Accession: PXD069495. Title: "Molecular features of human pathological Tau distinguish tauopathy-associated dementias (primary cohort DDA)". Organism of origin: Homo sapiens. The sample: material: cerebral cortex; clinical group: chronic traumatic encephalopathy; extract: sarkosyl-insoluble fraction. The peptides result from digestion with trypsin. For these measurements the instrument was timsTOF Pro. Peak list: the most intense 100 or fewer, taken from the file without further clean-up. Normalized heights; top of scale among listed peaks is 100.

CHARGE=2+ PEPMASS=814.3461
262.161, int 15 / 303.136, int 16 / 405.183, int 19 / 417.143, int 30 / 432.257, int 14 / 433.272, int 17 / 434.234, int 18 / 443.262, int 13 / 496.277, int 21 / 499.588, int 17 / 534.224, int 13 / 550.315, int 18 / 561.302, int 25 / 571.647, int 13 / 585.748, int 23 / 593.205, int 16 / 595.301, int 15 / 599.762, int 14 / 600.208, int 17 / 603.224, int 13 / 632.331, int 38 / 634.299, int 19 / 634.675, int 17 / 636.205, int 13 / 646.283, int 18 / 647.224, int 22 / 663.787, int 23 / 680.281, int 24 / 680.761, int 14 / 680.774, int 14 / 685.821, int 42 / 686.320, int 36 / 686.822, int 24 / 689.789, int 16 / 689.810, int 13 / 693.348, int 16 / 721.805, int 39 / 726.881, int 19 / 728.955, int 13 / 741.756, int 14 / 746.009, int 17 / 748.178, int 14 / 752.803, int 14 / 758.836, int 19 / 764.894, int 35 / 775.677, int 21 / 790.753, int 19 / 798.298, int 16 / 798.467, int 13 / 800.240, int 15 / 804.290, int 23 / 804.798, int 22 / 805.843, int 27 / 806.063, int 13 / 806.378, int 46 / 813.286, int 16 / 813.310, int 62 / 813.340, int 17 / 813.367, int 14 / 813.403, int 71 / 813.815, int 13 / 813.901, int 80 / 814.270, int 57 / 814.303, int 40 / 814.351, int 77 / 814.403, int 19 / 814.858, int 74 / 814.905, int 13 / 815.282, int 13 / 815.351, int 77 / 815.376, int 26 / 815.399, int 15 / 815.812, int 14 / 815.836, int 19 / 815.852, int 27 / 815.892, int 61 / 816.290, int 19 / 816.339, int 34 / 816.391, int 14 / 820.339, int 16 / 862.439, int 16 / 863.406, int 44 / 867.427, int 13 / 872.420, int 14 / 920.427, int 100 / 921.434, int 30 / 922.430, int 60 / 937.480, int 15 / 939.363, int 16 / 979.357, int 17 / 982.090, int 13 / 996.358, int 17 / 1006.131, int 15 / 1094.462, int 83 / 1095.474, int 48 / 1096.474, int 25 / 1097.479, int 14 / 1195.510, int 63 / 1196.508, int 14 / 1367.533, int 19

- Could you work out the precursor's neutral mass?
  1626.678 Da, which is the difference m/z − 1.00728 multiplied by 2.

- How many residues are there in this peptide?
  Its length is 15 residues.

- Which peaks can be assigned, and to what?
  {"432.257": "y4", "561.302": "y5 +E", "632.331": "y6 +A", "806.378": "y7 +C(+71.04)", "863.406": "y8 +G", "920.427": "y9 +G", "1094.462": "y10 +C(+71.04)", "1195.510": "y11 +T", "663.787": "y12++ +M", "534.224": "b5", "996.358": "b9", "804.290": "b8-H2O", "805.843": "p-NH3++", "814.351": "p++", "814.858": "p++ isotope", "921.434": "y9 isotope", "1095.474": "y10 isotope", "1096.474": "y10 2nd isotope", "1097.479": "y10 3rd isotope", "1196.508": "y11 isotope"}

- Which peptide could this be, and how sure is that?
  * SVDMTC(+71.04)GGC(+71.04)AEAVSR	firm

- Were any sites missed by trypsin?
  No missed sites.